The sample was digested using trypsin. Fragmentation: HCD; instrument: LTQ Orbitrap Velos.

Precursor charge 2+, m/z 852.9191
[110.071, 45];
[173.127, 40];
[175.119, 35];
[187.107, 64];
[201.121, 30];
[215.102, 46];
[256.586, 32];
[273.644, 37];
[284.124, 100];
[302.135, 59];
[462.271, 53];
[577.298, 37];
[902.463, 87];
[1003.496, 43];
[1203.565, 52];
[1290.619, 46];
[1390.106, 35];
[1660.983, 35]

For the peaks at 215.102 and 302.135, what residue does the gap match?
That is a gap of 87.033, so it matches serine (S) (residue mass 87.032).

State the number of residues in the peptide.
Its length is 16 residues.

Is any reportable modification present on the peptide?
No, there is none to report.

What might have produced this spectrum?
DVSLSAETPLDDVSTR
Probability: 99%

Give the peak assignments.
284.12 → b3-H2O+
902.46 → y8+
187.11 → a2+
302.14 → b3+
462.27 → y4+
1203.57 → y11+
215.10 → b2+
1290.62 → y12+
1003.50 → y9+
577.30 → y5+
175.12 → y1+

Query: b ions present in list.
b2 and b3.

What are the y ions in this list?
y1, y4, y5, y8, y9, y11 and y12.